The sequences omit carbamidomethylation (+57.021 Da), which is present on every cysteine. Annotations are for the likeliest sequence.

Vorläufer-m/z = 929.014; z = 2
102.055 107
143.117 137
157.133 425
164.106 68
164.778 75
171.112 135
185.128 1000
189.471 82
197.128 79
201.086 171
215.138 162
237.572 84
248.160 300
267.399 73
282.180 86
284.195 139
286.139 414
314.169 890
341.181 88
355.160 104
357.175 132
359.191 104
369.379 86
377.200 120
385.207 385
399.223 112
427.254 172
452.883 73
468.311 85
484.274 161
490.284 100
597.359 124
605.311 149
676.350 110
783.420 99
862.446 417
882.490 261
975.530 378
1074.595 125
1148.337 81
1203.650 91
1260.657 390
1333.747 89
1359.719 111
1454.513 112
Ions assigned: 248.160: y2, 377.200: y3, 490.284: y4, 605.311: y5, 676.350: y6, 862.446: y8, 975.530: y9, 1074.595: y10, 1260.657: y12, 1359.719: y13, 185.128: b2, 314.169: b3, 427.254: b4, 597.359: b6, 783.420: b8, 882.490: b9, 359.191: y3-H2O, 157.133: a2, 143.117: int(AV-CO), 171.112: int(AV), 201.086: int(AE), 284.195: int(IAV), 286.139: int(AVD), 357.175: int(AVDA), 385.207: int(AEIA), 399.223: int(IAVD), 102.055: imm(E)
Ranking: {"LAEIAVDAVLSVADLETK": "secure"}
Modifications: none
Calculated mass: 1856.0143 Da
Explained intensity: 81%
Bond coverage: 13 of 17
Protein: T-complex protein 1 subunit epsilon (Bma-cct-5, A0A4E9F855)
Protein positions: 186-203
Species: Brugia malayi

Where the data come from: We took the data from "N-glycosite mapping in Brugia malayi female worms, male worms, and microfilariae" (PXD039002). Taxonomy: Brugia malayi. The peptides come from proteins digested with trypsin. Mass spectrometer Q Exactive, fragmentation HCD.